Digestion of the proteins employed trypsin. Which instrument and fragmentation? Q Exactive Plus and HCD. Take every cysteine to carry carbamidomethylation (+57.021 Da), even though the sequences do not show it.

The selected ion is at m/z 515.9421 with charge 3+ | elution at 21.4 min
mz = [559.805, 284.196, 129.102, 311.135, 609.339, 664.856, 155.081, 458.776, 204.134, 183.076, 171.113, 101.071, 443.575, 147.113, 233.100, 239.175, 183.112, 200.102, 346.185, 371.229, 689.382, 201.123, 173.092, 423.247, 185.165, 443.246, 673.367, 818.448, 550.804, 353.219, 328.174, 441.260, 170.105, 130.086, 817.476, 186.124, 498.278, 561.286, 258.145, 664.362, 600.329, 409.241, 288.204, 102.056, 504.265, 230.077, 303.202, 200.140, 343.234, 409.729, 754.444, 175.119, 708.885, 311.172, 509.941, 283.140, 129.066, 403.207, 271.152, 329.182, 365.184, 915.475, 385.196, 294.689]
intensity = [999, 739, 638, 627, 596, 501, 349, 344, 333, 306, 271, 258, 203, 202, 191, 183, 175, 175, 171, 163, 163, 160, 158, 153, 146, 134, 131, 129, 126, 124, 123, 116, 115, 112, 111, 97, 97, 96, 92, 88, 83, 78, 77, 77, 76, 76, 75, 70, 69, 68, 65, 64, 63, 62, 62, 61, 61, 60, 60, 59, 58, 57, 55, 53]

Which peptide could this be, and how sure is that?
{"EAQVSDVKKEEVGK": "very strong, 99%"}

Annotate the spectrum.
[(101.07, "immonium Q"), (102.06, "a1"), (129.10, "y1-H2O"), (130.09, "y1-NH3"), (147.11, "y1"), (173.09, "a2"), (183.08, "b2-H2O"), (186.12, "y2-H2O"), (200.10, "internal-AQ"), (204.13, "y2"), (258.15, "internal-KE"), (303.20, "y3"), (311.14, "b3-H2O"), (409.24, "y7^2"), (458.78, "y8^2"), (509.94, "p-H2O^3"), (550.80, "y10-H2O^2"), (559.81, "y10^2"), (561.29, "y5"), (600.33, "y11-H2O^2"), (609.34, "y11^2"), (664.36, "y12-H2O^2"), (664.86, "y12-NH3^2"), (673.37, "y12^2"), (689.38, "y6"), (708.89, "y13^2"), (817.48, "y7")]

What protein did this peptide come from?
BSD domain-containing protein (AXG93_473s1240, A0A176W3N6), residues 484 to 497.